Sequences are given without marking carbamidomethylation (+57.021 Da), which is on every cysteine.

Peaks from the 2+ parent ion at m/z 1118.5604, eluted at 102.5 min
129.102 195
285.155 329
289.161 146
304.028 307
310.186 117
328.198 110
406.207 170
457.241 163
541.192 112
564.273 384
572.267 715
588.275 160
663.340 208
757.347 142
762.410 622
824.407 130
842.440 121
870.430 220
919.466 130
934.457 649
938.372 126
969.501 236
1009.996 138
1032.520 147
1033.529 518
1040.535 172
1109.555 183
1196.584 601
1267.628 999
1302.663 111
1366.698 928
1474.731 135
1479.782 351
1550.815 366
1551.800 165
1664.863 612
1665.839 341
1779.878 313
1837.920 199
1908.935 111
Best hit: KAQEN(+0.98)NAIVAYVGDVVGTGSSR, probability 75%; or KAQENN(+0.98)AIVAYVGDVVGTGSSR, probability 25%
Positional isomers that this scan does not fully resolve.
Protein: Aconitate hydratase B (acnB, A0AAI8QH17)
Taxon: Helicobacter cinaedi
Measured neutral mass: 2235.106 Da
Annotated peaks for the first candidate: 310.19 (b3-H2O) | 328.20 (b3) | 406.21 (y4) | 457.24 (b4) | 564.27 (y6) | 572.27 (b5) | 663.34 (y7) | 757.35 (b7) | 762.41 (y8) | 842.44 (a8) | 870.43 (b8) | 934.46 (y10) | 969.50 (b9) | 1010.00 (y20-H2O^2) | 1033.53 (y11) | 1040.54 (b10) | 1109.56 (parent-H2O^2) | 1196.58 (y12) | 1267.63 (y13) | 1302.66 (b12) | 1366.70 (y14) | 1479.78 (y15) | 1550.82 (y16) | 1664.86 (y17) | 1779.88 (y18) | 1908.94 (y19)

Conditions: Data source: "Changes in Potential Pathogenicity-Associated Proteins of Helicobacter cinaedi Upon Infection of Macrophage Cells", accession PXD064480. The sample comes from Helicobacter cinaedi CCUG 18818 = ATCC BAA-847. Conditions of this sample: strain: ATCC BAA-847. Digestion of the proteins employed trypsin. The mass spectrometer was Q Exactive HF.